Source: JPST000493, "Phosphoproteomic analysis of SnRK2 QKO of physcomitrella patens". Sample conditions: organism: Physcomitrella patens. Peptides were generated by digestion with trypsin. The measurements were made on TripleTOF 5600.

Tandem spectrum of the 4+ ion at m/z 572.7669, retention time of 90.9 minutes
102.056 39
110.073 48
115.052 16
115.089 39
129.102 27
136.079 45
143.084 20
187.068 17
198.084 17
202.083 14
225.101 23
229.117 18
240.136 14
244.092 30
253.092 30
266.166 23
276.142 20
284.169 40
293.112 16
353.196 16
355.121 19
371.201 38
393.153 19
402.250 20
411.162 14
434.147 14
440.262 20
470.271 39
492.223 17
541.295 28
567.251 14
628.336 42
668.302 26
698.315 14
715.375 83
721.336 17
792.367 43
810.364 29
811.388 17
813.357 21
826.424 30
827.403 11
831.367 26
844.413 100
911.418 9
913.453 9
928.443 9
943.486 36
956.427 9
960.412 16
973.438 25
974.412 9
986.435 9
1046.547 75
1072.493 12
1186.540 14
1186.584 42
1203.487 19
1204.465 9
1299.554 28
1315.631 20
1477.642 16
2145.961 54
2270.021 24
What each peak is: 284.169: y2, 371.201: y3, 470.271: y4, 628.336: y6, 715.375: y7, 844.413: y8, 943.486: y9, 1186.584: y12, 1315.631: y13, 2145.961: y21, 143.084: b2, 810.364: b9, 973.438: b10, 129.102: y1-H2O, 353.196: y3-H2O, 827.403: y8-NH3, 721.336: b8-H2O, 792.367: b9-H2O, 115.089: a2, 229.117: internal EV, 244.092: internal EGG, 253.092: internal HD, 293.112: internal YE, 411.162: internal HDSA, 102.056: imm. E, 110.073: imm. H, 136.079: imm. Y
Peptide: AATGVHDSAYEGGEVESSAVSHK
Assignment confidence: very strong, 99%
Modifications: none
Chemical formula: C95H146N28O38
Calculated mass: 2287.0353 Da
Precursor error: +1.4 ppm
Explained intensity: 58%
Cleavages seen: 11 of 22
Precursor neutral mass: 2287.038 Da
Order taken from the database: T3-A9, G12-E14, S18-A19, H22-K23